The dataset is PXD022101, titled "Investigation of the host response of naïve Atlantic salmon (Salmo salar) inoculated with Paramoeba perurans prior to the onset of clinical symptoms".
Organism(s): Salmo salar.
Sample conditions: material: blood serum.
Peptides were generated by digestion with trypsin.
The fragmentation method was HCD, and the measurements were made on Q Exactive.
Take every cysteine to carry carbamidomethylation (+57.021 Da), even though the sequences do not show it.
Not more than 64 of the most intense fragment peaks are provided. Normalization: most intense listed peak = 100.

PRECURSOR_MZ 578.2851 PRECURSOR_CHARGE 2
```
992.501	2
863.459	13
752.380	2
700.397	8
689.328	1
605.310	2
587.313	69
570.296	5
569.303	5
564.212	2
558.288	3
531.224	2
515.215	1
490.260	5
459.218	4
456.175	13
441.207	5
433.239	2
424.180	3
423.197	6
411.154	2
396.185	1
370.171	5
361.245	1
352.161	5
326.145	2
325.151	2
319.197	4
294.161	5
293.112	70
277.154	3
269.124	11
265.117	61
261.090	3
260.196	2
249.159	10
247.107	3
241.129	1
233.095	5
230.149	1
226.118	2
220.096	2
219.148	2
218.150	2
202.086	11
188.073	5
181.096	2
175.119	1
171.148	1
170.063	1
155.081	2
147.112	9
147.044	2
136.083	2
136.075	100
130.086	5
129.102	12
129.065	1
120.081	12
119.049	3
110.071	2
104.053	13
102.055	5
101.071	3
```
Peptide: YEYLPGNTAK (prob. 0.99)
Mods: none | Elemental formula: C53H78N12O17 | Intensity explained: 78% | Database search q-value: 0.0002 | From protein: Complement C4 (LOC106573398, A0ABM3EVL7) | Protein positions: 560-569 | Species: Salmo salar | Order not shown by the fragments: none
Peak annotations: 147.112 is y1 | 218.150 is y2 | 319.197 is y3 | 433.239 is y4 | 490.260 is y5 | 587.313 is y6 | 294.161 is y6(2+) | 700.397 is y7 | 863.459 is y8 | 992.501 is y9 | 293.112 is b2 | 456.175 is b3 | 129.102 is y1-18 | 130.086 is y1-17 | 569.303 is y6-18 | 265.117 is a2 | 155.081 is internal PG | 249.159 is internal YL-28 | 269.124 is internal PGN | 277.154 is internal YL | 370.171 is internal PGNT | 441.207 is internal PGNTA | 102.055 is immonium E | 136.075 is immonium Y